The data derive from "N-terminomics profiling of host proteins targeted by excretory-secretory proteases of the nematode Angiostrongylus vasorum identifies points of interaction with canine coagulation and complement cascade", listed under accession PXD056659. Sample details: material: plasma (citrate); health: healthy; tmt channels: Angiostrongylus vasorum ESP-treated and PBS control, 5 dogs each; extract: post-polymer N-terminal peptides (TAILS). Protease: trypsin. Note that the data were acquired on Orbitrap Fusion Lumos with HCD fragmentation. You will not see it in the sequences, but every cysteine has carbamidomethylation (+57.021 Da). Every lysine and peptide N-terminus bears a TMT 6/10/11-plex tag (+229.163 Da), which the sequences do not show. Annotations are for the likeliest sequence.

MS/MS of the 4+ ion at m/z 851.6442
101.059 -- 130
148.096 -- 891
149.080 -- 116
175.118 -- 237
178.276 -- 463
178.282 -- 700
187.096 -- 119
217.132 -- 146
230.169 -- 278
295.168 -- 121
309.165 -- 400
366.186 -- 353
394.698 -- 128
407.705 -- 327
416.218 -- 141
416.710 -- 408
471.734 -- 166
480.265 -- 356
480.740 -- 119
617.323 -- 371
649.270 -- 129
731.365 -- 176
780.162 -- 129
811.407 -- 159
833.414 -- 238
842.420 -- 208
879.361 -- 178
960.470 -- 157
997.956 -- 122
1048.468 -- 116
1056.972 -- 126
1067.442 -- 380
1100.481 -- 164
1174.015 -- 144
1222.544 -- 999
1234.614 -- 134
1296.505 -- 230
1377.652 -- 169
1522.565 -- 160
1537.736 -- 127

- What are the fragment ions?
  {"y1 +R": 175.118, "y5": 649.270, "y7 +TE": 879.361, "y9 +ST": 1067.442, "y11 +ND": 1296.505, "y16 2+": 1056.972, "y17 2+ +S": 1100.481, "y18 2+ +F": 1174.015, "y19 2+ +P": 1222.544, "b2 +SY": 480.265, "b3 +H": 617.323, "b3 2+": 309.165, "b4 +N": 731.365, "b4 2+": 366.186, "b5 2+ +T": 416.710, "b6 +Q": 960.470, "b6 2+": 480.740, "y13-NH3": 1522.565, "b5-H2O 2+": 407.705, "b6-H2O 2+": 471.734, "tag ion": 230.169}

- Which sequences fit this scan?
  SYHNTQPFSTKDQDNDSTTENCAER
Match probability: 99%

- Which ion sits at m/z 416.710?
  At m/z 416.710 the ion is b5 2+, which denotes the first 5 residues (SYHNT), charge 2+.

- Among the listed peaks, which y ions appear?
  y1, y5, y7, y9, y11, y16, y17, y18 and y19.